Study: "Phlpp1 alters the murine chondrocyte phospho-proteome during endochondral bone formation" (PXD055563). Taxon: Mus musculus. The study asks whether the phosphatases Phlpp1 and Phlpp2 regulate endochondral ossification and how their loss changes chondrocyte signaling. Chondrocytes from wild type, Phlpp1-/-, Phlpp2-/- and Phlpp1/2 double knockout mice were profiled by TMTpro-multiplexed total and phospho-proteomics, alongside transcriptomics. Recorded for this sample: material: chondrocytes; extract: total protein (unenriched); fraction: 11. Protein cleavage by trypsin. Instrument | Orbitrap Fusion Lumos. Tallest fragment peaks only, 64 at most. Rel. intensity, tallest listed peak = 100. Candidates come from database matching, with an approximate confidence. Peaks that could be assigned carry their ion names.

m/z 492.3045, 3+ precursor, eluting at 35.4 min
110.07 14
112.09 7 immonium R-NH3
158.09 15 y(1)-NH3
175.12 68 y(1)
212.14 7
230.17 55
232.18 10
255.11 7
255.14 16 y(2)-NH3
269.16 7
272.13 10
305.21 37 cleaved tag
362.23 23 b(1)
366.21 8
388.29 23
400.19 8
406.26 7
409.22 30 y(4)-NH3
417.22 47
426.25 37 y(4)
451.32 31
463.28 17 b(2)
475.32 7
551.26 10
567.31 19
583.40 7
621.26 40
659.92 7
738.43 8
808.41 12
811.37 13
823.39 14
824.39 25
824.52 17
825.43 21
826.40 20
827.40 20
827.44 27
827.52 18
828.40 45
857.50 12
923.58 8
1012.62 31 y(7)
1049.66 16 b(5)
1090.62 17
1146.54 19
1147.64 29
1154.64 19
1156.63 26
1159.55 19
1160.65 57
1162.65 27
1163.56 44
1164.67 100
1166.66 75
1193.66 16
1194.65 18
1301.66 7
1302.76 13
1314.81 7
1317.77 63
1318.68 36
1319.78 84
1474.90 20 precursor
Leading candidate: [+304.2071]-GTPGK[+304.2071]PGPR
Assignment confidence: almost certain
Runners-up: none
Calculated monoisotopic mass: 1473.8913 Da | Mass error: +0.3 ppm | Explained intensity: 20% | Backbone bonds with an ion: 4 of 8 | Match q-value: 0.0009 | Protein: Collagen alpha-1(V) chain (Col5a1, O88207) | Organism: Mus musculus